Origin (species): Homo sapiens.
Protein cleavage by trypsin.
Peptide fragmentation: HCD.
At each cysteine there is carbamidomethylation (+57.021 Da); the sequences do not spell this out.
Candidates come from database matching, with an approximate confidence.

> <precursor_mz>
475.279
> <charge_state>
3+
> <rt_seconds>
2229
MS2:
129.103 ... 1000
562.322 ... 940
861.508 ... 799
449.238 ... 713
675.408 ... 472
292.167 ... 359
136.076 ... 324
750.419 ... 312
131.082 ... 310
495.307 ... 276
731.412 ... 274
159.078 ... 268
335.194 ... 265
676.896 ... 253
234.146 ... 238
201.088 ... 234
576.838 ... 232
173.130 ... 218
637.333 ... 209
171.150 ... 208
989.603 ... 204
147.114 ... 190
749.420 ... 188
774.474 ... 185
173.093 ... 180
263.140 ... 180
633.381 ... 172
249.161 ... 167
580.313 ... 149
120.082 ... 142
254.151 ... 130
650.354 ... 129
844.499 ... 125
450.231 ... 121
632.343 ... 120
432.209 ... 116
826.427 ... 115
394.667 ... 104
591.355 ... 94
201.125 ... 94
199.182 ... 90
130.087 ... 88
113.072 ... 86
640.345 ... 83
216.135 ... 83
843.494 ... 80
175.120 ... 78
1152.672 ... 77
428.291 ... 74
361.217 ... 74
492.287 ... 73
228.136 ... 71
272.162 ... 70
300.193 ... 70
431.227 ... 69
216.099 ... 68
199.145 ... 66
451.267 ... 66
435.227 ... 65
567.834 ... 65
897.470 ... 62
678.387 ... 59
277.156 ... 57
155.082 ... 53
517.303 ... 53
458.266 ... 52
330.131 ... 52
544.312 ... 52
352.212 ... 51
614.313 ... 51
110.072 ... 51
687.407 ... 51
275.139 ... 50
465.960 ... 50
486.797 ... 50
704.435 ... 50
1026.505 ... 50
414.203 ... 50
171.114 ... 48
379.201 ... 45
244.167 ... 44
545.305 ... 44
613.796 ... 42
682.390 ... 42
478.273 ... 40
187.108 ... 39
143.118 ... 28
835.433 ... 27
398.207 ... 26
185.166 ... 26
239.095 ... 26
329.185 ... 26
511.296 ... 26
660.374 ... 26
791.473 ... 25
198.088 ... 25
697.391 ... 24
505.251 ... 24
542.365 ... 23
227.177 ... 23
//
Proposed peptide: ASIYKSVIINTSK 99%
Modified residues: none
Chemical formula: C64H110N16O20
Calculated monoisotopic mass: 1422.8082 Da
Intensity explained: 73%
Cleavages seen: 12 of 12
Species: Homo sapiens
Neutral mass: 1422.815 Da
Peaks accounted for: 129.103 y1-H2O | 562.322 y5 | 861.508 y8 | 449.238 y4 | 675.408 y6 | 292.167 int. YK | 136.076 immonium Y | 131.082 a2 | 495.307 y9 2+ | 731.412 b7-H2O | 159.078 b2 | 335.194 y3 | 676.896 y12 2+ | 234.146 y2 | 576.838 y10 2+ | 173.130 int. SI-CO | 989.603 y9 | 147.114 y1 | 749.420 b7 | 774.474 y7 | 633.381 y11 2+ | 249.161 int. IY-CO | 254.151 b3-H2O | 650.354 b6 | 844.499 b8-H2O | 632.343 b6-H2O | 432.209 y4-NH3 | 201.125 int. SI | 199.182 int. II-CO | 130.087 y1-NH3 | 216.135 y2-H2O | 843.494 y8-H2O | 1152.672 y10 | 428.291 int. KSVI | 492.287 int. SIYK | 228.136 int. IN | 272.162 b3 | 300.193 int. SVI | 431.227 y4-H2O | 216.099 int. NT | 435.227 b4 | 567.834 y10-H2O 2+ | 277.156 int. IY | 544.312 y5-H2O | 486.797 y9-NH3 2+ | 379.201 int. YKS | 244.167 a3 | 187.108 int. SV | 329.185 int. INT | 198.088 int. NT-H2O | 227.177 int. II